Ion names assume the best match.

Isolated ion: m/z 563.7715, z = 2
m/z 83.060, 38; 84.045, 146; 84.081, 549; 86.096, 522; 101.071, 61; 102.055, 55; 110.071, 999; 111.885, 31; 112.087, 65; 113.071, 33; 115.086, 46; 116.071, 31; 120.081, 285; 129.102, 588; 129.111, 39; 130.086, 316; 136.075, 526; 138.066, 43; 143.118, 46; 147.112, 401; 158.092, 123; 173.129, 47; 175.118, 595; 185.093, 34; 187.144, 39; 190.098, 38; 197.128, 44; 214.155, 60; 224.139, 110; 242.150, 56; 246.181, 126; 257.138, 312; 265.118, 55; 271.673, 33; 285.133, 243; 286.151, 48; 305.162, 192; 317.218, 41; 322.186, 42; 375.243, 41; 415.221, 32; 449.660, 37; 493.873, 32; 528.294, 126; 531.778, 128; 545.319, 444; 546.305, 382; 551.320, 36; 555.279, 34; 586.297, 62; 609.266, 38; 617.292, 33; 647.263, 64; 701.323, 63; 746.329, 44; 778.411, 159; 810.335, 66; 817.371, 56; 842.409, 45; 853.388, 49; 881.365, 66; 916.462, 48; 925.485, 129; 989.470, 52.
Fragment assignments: 147.112 y1; 246.181 y2; 317.218 y3; 551.320 y5; 842.409 y8; 989.470 y9; 285.133 b2; 647.263 b6; 810.335 b7; 881.365 b8; 129.102 y1-H2O; 130.086 y1-NH3; 778.411 y8-CH4SO; 925.485 y9-CH4SO; 746.329 b7-CH4SO; 257.138 a2; 84.081 immonium K-NH3; 110.071 immonium H; 120.081 immonium F; 136.075 immonium Y
Matches: {"HFGM(+15.99)SAYAVK": "99%"}
Formula: C51H75N13O14S
Error: +0.6 ppm
Share of listed intensity explained: 54%
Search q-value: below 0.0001
Source protein: Cathepsin B-like cysteine proteinase (MEDL_62727, A0A8S3UY23)
Position in protein: 194-203

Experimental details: The sample is from Mytilus edulis. enzyme=trypsin. The peptides were measured on Q Exactive.